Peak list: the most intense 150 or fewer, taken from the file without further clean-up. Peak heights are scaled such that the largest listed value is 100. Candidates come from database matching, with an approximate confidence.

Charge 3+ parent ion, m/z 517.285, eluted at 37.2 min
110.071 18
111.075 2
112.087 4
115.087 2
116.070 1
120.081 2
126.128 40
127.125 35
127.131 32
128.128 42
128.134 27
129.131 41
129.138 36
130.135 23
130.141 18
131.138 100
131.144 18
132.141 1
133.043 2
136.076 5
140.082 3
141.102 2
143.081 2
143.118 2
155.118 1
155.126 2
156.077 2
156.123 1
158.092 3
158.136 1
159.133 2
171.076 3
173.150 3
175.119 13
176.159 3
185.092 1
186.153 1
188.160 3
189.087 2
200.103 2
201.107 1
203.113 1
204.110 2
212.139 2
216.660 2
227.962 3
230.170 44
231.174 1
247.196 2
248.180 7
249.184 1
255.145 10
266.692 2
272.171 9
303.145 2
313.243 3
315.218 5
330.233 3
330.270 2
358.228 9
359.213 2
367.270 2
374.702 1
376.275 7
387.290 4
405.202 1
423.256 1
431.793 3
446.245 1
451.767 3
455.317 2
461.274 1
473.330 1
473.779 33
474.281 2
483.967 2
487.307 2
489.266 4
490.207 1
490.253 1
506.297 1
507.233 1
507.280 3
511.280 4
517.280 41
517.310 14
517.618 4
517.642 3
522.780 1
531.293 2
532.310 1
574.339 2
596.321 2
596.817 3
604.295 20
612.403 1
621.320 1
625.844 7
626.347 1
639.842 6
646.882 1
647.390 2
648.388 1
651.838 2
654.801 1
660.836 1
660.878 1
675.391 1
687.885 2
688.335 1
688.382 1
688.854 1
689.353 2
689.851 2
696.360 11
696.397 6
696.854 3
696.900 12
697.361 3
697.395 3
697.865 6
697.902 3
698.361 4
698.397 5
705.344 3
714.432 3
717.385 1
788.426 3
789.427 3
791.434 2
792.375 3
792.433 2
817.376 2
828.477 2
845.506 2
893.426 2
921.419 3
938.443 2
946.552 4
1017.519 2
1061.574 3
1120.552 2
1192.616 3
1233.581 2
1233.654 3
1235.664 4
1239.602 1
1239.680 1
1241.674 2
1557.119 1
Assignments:
ion	m/z
R-NH3 immonium	112.09
reporter	126.13
reporter	127.13
reporter	127.13
reporter	128.13
reporter	128.13
reporter	129.13
reporter	129.14
reporter	130.14
reporter	130.14
reporter	131.14
reporter	131.14
reporter+i	132.14
y(1)-NH3	158.09
y(1)	175.12
intact tag	230.17
intact tag+i	231.17
y(2)-NH3	255.15
y(2)	272.17
y(3)²⁺	315.22
a(1)	330.23
b(1)	358.23
y(5)²⁺	423.26
a(2)	461.27
y(6)²⁺	473.78
y(6)²⁺+i	474.28
b(2)	489.27
prec-H2O³⁺	511.28
y(7)-NH3²⁺	522.78
y(7)²⁺	531.29
int SEK(tmt)	574.34
y(8)²⁺	596.82
b(3)	604.30
y(3)-NH3	612.40
b(7)²⁺	639.84
int TSEK(tmt)	675.39
b(4)	705.34
b(5)	792.38
y(5)-NH3	828.48
y(5)	845.51
a(6)	893.43
b(6)	921.42
y(6)	946.55
y(7)	1061.57
y(8)	1192.62
Rank 1: (tmt)-QMN(deam)TSEK(tmt)PR
Certainty: 99%
Elemental formula: C59[13C]8H114N16[15N]2O21S
Calculated monoisotopic mass: 1548.8336 Da
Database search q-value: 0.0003

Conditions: This one is from Drosophila melanogaster. Sample conditions: material: embryos; time: 18-24 h after egg laying; extract: anti-HA immunoprecipitation; mixed conditions: BRWD3-HA IP and Oregon-R control IP, 3 replicates each. The peptides result from digestion with trypsin. MS instrument: Orbitrap Fusion | fragmentation: HCD.